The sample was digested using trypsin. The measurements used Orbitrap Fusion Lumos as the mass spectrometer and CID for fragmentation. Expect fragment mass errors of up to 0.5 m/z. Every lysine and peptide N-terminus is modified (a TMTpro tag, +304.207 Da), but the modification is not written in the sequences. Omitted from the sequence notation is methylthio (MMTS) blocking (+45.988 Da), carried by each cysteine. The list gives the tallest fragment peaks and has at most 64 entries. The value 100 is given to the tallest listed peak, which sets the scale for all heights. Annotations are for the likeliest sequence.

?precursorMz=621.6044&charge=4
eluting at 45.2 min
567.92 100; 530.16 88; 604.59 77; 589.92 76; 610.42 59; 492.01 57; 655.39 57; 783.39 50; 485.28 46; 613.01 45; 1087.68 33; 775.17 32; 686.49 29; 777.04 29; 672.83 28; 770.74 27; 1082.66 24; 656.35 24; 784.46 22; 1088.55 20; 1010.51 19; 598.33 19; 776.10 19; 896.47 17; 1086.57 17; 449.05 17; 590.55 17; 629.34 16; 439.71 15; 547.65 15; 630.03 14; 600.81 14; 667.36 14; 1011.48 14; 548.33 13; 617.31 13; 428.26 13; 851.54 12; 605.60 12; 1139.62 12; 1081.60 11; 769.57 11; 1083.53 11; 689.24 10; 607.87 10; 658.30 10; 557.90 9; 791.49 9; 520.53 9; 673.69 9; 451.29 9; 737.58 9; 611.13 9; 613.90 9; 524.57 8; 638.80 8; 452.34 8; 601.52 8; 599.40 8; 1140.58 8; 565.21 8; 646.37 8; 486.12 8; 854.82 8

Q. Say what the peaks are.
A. y4 = 428.26 | y5 +G = 485.28 | y6 +L = 598.33 | y7 +G = 655.39 | y8 +Q = 783.39 | y9 +L = 896.47 | y10 +N = 1010.51 | y11 +E = 1139.62 | y12++ +H = 638.80 | b5++ = 604.59 | b6++ +H = 672.83 | b8+++ +EN = 530.16 | b9+++ +L = 567.92 | b10+++ +Q = 610.42 | b7++ or b15+++ = 737.58 | y5 iso1 = 486.12 | y6 iso1 = 599.40 | y7 iso1 = 656.35 | y8 iso1 = 784.46 | y10 iso1 = 1011.48 | y11 iso1 = 1140.58

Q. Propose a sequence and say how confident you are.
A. DKQNLHENLQGLGPGVR (99%)

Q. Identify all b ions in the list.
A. b5, b6, b8, b9 and b10.

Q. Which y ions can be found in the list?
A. y4, y5, y6, y7, y8, y9, y10, y11 and y12.